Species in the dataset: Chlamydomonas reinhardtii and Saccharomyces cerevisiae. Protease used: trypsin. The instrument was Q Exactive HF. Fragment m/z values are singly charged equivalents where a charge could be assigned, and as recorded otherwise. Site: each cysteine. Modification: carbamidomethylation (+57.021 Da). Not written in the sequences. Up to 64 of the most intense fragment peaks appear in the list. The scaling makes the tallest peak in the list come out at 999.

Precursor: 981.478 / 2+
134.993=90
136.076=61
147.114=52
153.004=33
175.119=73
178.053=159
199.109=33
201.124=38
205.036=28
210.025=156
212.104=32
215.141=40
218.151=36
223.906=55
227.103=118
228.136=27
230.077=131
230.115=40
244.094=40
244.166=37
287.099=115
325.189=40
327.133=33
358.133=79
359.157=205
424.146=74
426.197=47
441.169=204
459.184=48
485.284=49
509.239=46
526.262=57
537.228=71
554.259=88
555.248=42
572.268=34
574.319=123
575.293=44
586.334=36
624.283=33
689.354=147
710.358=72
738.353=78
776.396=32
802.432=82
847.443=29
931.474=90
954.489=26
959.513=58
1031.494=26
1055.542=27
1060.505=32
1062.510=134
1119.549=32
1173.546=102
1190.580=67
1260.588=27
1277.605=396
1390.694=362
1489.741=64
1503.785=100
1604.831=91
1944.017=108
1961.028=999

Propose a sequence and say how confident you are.
NDGATILSQMELDNEIAK
P(correct): 0.99

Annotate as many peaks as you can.
147.114 [y1]; 201.124 [y2-NH3]; 212.104 [int. GAT-H2O]; 215.141 [int. TI]; 218.151 [y2]; 230.077 [b2]; 230.115 [int. GAT]; 244.094 [int. NE]; 287.099 [b3]; 358.133 [b4]; 441.169 [b5-H2O]; 459.184 [b5]; 554.259 [b6-H2O]; 555.248 [b6-NH3]; 572.268 [b6]; 574.319 [y5]; 689.354 [y6]; 802.432 [y7]; 931.474 [y8]; 1031.494 [b10]; 1062.510 [y9]; 1173.546 [y10-NH3]; 1190.580 [y10]; 1260.588 [y11-NH3]; 1277.605 [y11]; 1390.694 [y12]; 1503.785 [y13]; 1604.831 [y14]